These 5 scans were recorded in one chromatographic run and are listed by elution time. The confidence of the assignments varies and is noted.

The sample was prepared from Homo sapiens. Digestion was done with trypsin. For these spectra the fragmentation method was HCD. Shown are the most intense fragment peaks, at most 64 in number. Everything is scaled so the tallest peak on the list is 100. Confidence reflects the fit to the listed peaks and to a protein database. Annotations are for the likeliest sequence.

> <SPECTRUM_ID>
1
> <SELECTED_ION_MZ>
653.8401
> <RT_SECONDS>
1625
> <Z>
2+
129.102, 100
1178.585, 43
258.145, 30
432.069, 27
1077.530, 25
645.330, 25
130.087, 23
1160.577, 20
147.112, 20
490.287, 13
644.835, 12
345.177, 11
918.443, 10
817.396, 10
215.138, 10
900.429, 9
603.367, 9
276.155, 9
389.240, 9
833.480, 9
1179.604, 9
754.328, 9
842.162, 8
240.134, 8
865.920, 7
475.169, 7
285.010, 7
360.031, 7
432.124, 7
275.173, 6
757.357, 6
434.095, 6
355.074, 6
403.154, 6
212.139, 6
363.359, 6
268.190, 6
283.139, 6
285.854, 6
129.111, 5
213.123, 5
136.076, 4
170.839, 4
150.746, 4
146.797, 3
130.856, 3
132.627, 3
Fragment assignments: y1 (147.112); y2 (276.155); y3 (389.240); y4 (490.287); y5 (603.367); y9 (1077.530); y10 (1178.585); b3 (345.177); b7 (817.396); b8 (918.443); b10 (1160.577); y1-H2O (129.102); y1-NH3 (130.087); y2-H2O (258.145); b2-H2O (212.139); b2-NH3 (213.123); b8-H2O (900.429); prec-H2O²⁺ (644.835); prec-NH3²⁺ (645.330); int. TL (215.138); int. TDEE (475.169)
Suggested sequence: KTDEETLTLQ[Deamidated]K
Assignment confidence: confident, 99%
Modifications: deamidation on Q10
Source protein: Scavenger receptor class A member 3 (SCARA3, Q6AZY7)
Residues: 240-250

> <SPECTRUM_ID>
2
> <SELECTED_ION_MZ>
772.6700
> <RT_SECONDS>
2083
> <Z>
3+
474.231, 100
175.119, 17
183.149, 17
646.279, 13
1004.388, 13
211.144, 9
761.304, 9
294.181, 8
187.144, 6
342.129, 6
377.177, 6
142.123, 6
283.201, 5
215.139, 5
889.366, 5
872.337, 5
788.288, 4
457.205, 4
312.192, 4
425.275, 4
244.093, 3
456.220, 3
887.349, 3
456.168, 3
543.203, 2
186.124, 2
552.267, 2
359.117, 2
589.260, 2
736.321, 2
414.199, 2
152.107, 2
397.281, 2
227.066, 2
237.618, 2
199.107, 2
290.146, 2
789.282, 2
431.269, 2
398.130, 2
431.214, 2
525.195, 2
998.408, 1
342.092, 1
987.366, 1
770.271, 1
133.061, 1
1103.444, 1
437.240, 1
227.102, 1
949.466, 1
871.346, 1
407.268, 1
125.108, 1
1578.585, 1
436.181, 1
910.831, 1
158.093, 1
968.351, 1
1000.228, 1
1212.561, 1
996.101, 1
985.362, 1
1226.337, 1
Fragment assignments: y1 (175.119); y2 (290.146); y3 (377.177); y4 (474.231); y4²⁺ (237.618); y5 (589.260); y6 (646.279); y7 (761.304); y8 (889.366); y9 (1004.388); b2 (215.139); b3 (312.192); b4 (425.275); y1-NH3 (158.093); y4-H2O (456.220); y4-NH3 (457.205); y8-H2O (871.346); y8-NH3 (872.337); y8-H2O²⁺ (436.181); y9-NH3 (987.366); b3-H2O (294.181); b4-H2O (407.268); b9-H2O (949.466); a2 (187.144); a4 (397.281); int. PL-CO (183.149); int. TP (199.107); int. PL (211.144); int. PE (227.102); int. DQ (244.093); int. PED (342.129); int. EDN (359.117); int. PLPE (437.240); int. PEDNS (543.203); int. PLPED (552.267)
Suggested sequence: LTPLPEDNSMN[Deamidated]VDQDGDPSDR
Assignment confidence: leaning, 65%
Not ruled out: LTPLPEDNSMNVDQDGDPSDR isolated at M+1 [doubtful, 20%]; LTPLPEDN[Deamidated]SMNVDQDGDPSDR [doubtful, 15%]
Source protein: DNA-dependent protein kinase catalytic subunit (PRKDC, P78527)
Residues: 3197-3217

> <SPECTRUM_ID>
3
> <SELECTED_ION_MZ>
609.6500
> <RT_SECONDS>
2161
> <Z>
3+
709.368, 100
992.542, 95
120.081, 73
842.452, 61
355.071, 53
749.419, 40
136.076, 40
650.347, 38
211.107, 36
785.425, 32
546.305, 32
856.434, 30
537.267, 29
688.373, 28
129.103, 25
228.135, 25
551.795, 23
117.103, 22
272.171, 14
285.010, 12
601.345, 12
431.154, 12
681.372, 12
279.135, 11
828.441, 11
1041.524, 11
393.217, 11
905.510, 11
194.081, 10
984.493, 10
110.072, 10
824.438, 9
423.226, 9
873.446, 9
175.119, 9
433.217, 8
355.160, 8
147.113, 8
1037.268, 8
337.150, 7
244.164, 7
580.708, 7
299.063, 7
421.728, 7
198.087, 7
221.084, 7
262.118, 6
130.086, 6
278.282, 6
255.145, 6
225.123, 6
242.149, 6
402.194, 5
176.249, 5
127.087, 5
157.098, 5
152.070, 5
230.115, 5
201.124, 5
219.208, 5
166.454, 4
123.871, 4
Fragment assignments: y1 (175.119); y2 (272.171); y5 (601.345); y6 (688.373); y7 (785.425); y7²⁺ (393.217); y8 (842.452); y8²⁺ (421.728); b3 (433.217); b4 (546.305); b5 (709.368); b6 (856.434); b7 (984.493); b8 (1041.524); y2-NH3 (255.145); y8-H2O (824.438); a5 (681.372); a6 (828.441); imm(F) (120.081); imm(Y) (136.076)
Suggested sequence: RFELYFQGPSSNKPR isolated at M+1
Assignment confidence: fairly confident, 90%
Modifications: none
Source protein: DNA replication licensing factor MCM7 (MCM7, P33993)
Residues: 133-147

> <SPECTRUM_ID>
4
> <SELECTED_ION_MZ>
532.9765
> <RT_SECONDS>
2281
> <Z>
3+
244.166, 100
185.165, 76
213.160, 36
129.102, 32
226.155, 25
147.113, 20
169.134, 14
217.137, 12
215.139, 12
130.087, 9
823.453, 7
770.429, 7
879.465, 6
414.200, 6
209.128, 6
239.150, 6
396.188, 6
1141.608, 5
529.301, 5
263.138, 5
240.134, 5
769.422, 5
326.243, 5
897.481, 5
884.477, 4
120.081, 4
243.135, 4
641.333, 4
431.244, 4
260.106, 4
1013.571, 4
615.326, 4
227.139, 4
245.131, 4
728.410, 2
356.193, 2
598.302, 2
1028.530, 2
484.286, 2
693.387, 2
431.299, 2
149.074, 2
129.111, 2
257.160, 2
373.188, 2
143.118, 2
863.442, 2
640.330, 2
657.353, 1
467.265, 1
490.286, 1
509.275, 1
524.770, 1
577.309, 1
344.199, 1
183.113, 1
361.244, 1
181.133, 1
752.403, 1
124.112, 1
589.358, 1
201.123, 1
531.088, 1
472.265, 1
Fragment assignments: y1 (147.113); y2 (244.166); y5 (529.301); y6 (657.353); y7 (770.429); y8 (884.477); b2 (213.160); b3 (326.243); y1-H2O (129.102); y1-NH3 (130.087); y2-H2O (226.155); y2-NH3 (227.139); y6-NH3 (640.330); a2 (185.165); int. LM-CO (217.137); int. LM (245.131); int. QK (257.160); int. MQ (260.106); int. VLM (344.199); int. NLQ (356.193); int. LMQ (373.188); int. QGLD (414.200); int. QKNL (484.286)
Suggested sequence: LVLMQKNLQGLDPK
Assignment confidence: confident, 99%
Modifications: none
Source protein: Scavenger receptor class A member 3 (SCARA3, Q6AZY7)
Residues: 98-111

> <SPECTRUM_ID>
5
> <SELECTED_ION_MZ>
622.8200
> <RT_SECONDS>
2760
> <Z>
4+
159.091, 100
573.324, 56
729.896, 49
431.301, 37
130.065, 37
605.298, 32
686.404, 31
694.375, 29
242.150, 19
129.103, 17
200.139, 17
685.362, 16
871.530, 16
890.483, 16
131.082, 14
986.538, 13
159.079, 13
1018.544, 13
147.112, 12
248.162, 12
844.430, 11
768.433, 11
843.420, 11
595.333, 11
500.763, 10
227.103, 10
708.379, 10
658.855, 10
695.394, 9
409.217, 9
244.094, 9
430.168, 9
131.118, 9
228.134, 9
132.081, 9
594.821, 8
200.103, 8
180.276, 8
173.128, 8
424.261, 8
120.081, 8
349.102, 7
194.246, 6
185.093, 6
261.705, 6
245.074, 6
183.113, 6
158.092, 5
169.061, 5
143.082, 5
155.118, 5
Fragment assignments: y1 (147.112); y2 (248.162); y5 (573.324); y6 (686.404); y8 (871.530); y9 (986.538); y11²⁺ (594.821); y12²⁺ (658.855); y13²⁺ (694.375); y14²⁺ (729.896); b2 (159.079); y1-H2O (129.103); y13-H2O²⁺ (685.362); a2 (131.082); int. AA (143.082); int. AQ (200.103); int. PE (227.103); int. LQ (242.150); int. N[Deamidated]E (245.074); imm(W) (159.091)
Suggested sequence: SALQSIN[Deamidated]EWAAQTTDGKLPEVTK
Assignment confidence: tentative, 50%
Not ruled out: SALQSINEWAAQTTDGKLPEVTK isolated at M+1 [doubtful, 25%]; SALQ[Deamidated]SINEWAAQTTDGKLPEVTK [doubtful, 25%]
Source protein: Serpin H1 (SERPINH1, P50454)
Residues: 168-190